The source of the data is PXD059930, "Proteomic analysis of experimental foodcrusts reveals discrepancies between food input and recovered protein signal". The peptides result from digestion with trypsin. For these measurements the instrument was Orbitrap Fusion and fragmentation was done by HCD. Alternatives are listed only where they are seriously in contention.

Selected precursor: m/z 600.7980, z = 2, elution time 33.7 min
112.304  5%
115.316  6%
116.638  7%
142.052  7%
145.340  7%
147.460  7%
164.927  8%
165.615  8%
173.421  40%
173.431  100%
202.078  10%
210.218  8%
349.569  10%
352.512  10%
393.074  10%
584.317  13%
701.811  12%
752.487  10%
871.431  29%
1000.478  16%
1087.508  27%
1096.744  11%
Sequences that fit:
1) LSEGTEYVFR - 90%
Formula: C54H81N13O18
Theoretical neutral mass: 1199.5823 Da
Precursor error: -0.7 ppm
Bond coverage: 4 of 9
Neutral mass: 1199.581 Da
Order not fixed by the main ion series: G4-E6, Y7-R10
Identified fragments:
112.304  5% "?"
115.316  6% "?"
116.638  7% "?"
142.052  7% "?"
145.340  7% "?"
147.460  7% "?"
164.927  8% "?"
165.615  8% "?"
173.421  40% "?"
173.431  100% "?"
202.078  10% "?"
210.218  8% "?"
349.569  10% "?"
352.512  10% "?"
393.074  10% "?"
584.317  13% "y4"
701.811  12% "?"
752.487  10% "?"
871.431  29% "y7"
1000.478  16% "y8"
1087.508  27% "y9"
1096.744  11% "?"